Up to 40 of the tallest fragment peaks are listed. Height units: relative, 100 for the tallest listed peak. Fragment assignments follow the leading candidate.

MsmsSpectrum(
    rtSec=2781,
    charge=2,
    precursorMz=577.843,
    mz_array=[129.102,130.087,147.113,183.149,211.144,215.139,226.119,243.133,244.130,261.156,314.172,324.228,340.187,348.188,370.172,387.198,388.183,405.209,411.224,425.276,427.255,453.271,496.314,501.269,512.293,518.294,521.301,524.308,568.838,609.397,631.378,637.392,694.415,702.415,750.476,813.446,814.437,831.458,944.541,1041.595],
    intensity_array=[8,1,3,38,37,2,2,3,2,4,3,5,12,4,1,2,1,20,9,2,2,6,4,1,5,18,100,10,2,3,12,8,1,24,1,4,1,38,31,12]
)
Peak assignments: {"147.113": "y1 +K", "261.156": "y2 +N", "348.188": "y3 +S", "405.209": "y4 +G", "518.294": "y5 +L", "631.378": "y6 +L", "702.415": "y7 +A", "831.458": "y8 +E", "944.541": "y9 +L", "1041.595": "y10 +P", "521.301": "y10²⁺", "211.144": "b2 +LP", "324.228": "b3 +L", "453.271": "b4 +E", "524.308": "b5 +A", "637.392": "b6 +L", "750.476": "b7 +L", "129.102": "y1-H2O", "130.087": "y1-NH3", "244.130": "y2-NH3", "387.198": "y4-H2O", "388.183": "y4-NH3", "501.269": "y5-NH3", "813.446": "y8-H2O", "814.437": "y8-NH3", "512.293": "y10-H2O²⁺", "183.149": "a2", "425.276": "a4", "496.314": "a5", "609.397": "a6", "568.838": "precursor-H2O²⁺", "215.139": "LE-CO internal", "243.133": "LE internal", "314.172": "LEA internal", "340.187": "PLE internal", "411.224": "PLEA internal", "427.255": "LEAL internal"}
Interpretation: LPLEALLGSNK
P(correct): 0.99
Other possibilities: none found
Monoisotopic mass: 1153.6707 Da | Intensity explained: 99% | Order taken from the database: none

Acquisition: The sample: run type: standard. MS/MS fragmentation: HCD. Sample: chemically synthesised peptides.